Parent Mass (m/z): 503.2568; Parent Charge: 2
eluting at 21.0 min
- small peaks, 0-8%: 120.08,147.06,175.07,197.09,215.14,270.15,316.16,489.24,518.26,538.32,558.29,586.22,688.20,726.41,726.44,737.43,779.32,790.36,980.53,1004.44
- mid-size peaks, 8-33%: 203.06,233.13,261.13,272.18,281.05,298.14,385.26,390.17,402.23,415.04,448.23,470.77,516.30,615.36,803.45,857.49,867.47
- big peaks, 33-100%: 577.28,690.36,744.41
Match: DSILELC[+57.0215]R (high, 90%)
Modifications: carbamidomethylation on C7
Explained intensity: 41%
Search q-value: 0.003
Stretches of unproven order: D1-S2, L6-R8
Fragment annotation: 175.07 [a2] | 203.06 [b2] | 298.14 [b3-H2O] | 316.16 [b3] | 402.23 [y6++] | 448.23 [y3] | 577.28 [y4] | 690.36 [y5] | 803.45 [y6]
Likely interfering peptide: M[+15.9949]IEVMLPR (2+, m/z 502.77): 261.13 [b2] | 272.18 [y2] | 385.26 [y3] | 489.24 [b4] | 744.41 [y6] | 857.49 [y7]

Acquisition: Experimental condition: organism: Schwanniomyces etchellsii; strain: CECT 11406; material: yeast cells. Proteolytic enzyme: trypsin. Acquisition was done on TripleTOF 6600+.